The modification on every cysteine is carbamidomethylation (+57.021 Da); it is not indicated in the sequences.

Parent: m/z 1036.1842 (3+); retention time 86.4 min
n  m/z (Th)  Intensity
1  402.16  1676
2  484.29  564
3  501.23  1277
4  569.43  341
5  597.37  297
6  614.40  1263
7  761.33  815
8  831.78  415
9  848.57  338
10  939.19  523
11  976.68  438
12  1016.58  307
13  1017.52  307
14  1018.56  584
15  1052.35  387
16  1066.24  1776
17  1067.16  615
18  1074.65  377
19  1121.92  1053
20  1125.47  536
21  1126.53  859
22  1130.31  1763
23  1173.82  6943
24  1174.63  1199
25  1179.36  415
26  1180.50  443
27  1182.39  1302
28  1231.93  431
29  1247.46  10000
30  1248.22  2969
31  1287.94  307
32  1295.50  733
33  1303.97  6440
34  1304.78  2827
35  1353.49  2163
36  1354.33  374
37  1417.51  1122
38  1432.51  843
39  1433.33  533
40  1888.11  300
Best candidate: CLQVIFSQANDMVAIVMEQKDDLVDPK (prob. 0.90)
Elemental formula: C134H220N34O44S3; Calculated monoisotopic mass: 3105.5185 Da; Precursor error: +4.0 ppm; Share of listed intensity explained: 69%; Protein: Mitochondrial RNA binding complex 1 subunit domain-containing protein (Tb07.29K4.480, Q57VS6); Position in protein: 467-493; Species: Trypanosoma brucei; Neutral mass: 3105.531 Da; Residues whose order the peaks leave open: C1-L2, A9-D25, P26-K27
Peaks accounted for: 402.16 is b3; 484.29 is b4-NH3; 501.23 is b4; 597.37 is b5-NH3; 614.40 is b5; 761.33 is b6; 831.78 is y22+++; 848.57 is b7; 976.68 is b8; 1016.58 is b18-H2O++; 1066.24 is y19++; 1130.31 is y20++; 1173.82 is y21++; 1247.46 is y22++; 1303.97 is y23++; 1353.49 is y24++; 1417.51 is y25++; 1432.51 is b25++

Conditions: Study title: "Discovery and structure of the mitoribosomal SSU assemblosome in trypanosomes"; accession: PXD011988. Source species: Trypanosoma brucei brucei TREU927. Conditions of this sample: strain: TREU927; material: affinity-purified mitoribosomal small subunit assembly intermediate. Digestion enzyme: trypsin. The instrument used was LTQ Orbitrap Elite. Fragment tolerance: 0.5 m/z.